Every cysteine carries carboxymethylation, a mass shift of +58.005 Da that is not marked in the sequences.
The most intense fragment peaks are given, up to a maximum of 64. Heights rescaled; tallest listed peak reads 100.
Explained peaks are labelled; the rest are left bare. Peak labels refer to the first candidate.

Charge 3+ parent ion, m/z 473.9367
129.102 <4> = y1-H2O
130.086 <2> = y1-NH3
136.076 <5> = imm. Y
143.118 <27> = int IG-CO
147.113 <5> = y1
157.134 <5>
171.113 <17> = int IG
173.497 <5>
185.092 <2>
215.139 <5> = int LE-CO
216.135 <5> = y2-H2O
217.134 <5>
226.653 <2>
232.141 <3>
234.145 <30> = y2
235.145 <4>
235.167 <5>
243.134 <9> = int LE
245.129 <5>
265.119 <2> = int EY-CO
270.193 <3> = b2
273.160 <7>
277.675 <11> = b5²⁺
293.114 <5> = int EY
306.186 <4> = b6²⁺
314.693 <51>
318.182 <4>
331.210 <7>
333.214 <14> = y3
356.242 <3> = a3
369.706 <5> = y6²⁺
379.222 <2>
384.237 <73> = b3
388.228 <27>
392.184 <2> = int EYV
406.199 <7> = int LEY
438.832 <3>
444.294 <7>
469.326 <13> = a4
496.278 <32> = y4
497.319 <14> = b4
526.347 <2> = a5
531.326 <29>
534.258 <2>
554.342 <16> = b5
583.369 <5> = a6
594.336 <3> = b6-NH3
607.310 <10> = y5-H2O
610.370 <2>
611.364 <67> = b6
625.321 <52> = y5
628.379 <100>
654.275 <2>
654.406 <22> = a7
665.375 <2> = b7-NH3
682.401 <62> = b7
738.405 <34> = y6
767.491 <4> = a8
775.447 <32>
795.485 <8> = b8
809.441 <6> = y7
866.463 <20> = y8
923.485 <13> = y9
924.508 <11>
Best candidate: RINIGGALEYVSK
Est. probability: 0.99
Not ruled out: n/a
Elemental formula: C63H106N18O19
Calculated mass: 1418.7882 Da
Precursor mass error: +0.1 ppm
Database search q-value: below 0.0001
Observed mass: 1418.788 Da
Stretches of unproven order: R1-I2

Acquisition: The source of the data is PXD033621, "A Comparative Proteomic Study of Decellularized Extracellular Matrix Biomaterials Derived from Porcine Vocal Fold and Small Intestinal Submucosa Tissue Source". The specimen is from Sus scrofa. The study compares the proteomes of decellularized extracellular matrix (dECM) biomaterials from two porcine tissue sources. Native vocal fold tissue, vocal fold dECM, and a commercial small intestinal submucosa dECM were each analysed in six runs. Recorded for this sample: material: vocal fold; treatment: decellularized. Digestion: trypsin. Tandem mass spectra were obtained on Orbitrap Fusion.